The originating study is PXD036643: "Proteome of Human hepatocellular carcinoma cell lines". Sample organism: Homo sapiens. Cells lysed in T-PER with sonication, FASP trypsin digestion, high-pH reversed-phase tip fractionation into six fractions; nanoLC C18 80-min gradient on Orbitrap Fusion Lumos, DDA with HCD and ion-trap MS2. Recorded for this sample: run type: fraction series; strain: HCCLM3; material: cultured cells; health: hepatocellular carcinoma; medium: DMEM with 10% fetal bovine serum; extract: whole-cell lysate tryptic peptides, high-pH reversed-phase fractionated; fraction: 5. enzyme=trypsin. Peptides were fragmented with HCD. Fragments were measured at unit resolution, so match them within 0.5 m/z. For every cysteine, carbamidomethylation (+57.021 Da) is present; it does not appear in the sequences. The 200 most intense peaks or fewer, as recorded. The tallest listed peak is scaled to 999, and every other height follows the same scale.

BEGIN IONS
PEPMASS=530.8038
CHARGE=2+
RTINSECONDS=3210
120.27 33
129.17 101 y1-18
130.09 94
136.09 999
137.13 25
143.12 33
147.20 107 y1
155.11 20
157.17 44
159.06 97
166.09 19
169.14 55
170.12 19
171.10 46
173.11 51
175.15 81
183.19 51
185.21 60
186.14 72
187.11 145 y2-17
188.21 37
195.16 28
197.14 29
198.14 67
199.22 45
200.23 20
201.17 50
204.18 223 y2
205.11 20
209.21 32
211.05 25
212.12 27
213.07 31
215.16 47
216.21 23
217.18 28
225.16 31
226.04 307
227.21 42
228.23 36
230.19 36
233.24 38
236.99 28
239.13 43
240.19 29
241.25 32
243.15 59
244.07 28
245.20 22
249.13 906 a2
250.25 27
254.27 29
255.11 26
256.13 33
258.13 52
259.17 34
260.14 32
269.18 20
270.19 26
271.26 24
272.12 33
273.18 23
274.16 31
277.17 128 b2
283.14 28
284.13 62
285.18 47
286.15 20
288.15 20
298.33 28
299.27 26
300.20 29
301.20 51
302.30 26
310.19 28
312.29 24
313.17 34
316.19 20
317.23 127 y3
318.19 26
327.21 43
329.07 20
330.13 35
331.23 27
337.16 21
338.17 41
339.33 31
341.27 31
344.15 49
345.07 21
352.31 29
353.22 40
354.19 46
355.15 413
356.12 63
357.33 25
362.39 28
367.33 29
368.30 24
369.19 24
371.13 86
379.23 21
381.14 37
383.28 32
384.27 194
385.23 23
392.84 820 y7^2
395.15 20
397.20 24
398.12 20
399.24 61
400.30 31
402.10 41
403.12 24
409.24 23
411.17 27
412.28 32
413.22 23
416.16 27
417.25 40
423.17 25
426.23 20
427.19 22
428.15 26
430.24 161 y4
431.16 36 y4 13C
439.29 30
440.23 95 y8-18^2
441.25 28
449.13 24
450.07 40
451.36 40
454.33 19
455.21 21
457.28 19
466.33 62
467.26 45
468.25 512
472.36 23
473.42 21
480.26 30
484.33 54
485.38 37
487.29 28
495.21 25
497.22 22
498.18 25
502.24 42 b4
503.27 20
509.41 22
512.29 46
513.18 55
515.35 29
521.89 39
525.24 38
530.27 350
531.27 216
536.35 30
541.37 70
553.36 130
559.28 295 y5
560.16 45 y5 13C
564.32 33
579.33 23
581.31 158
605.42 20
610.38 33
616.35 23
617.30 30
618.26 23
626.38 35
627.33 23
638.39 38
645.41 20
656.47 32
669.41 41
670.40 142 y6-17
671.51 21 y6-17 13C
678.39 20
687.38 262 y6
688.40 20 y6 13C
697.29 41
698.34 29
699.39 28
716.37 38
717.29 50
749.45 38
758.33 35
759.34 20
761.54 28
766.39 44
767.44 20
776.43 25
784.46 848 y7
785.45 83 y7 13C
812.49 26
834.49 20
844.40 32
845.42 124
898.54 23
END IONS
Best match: YLPQELLGK, 0.99
Formula: C50H81N11O14
Monoisotopic mass: 1059.5964 Da
Error: -3.2 ppm
Matched intensity: 34%
Bond coverage: 7 of 8
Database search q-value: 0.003
Protein: Small ribosomal subunit protein mS29 (DAP3, P51398)
Taxon: Homo sapiens
Termini: one end was not made by the enzyme
Order not shown by the fragments: Y1-L2